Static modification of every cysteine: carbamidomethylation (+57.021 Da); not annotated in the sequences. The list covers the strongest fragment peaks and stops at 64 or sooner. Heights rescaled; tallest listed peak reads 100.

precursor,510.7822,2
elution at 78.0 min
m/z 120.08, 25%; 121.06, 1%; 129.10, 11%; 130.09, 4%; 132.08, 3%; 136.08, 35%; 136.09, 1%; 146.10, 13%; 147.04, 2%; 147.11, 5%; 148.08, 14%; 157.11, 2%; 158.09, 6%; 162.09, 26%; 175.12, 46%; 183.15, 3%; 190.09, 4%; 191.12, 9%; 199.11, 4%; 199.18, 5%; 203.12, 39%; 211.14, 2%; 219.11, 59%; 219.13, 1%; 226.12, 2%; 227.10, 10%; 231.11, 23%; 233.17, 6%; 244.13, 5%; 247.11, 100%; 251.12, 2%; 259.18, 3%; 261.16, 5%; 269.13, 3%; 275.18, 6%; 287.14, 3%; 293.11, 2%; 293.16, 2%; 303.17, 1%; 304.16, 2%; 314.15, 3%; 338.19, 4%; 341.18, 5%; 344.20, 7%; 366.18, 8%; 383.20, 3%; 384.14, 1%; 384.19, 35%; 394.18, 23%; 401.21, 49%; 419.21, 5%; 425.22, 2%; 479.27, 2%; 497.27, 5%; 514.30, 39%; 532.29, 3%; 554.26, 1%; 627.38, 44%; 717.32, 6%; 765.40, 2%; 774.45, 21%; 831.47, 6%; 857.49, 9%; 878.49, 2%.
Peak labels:
175.12,y(1)
304.16,y(2)
401.21,y(3)
514.30,y(4)
627.38,y(5)
774.45,y(6)
831.47,y(7)
190.09,b(1)
247.11,b(2)
394.18,b(3)
157.11,y(1)-H2O
158.09,y(1)-NH3
287.14,y(2)-NH3
383.20,y(3)-H2O
384.19,y(3)-NH3
497.27,y(4)-NH3
162.09,a(1)
219.11,a(2)
366.18,a(3)
183.15,LP-CO internal
199.11,PE-CO internal
211.14,LP internal
227.10,PE internal
233.17,FL-CO internal
261.16,FL internal
120.08,F immonium
136.08,Y immonium
Hits:
  [+26.0157]-YGFLLPER (highly likely, 90%)
Explained intensity: 73% | Backbone bonds with an ion: 7 of 7 | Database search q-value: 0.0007 | Order not shown by the fragments: none

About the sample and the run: Enzyme: trypsin. Instrument: Q Exactive, HCD.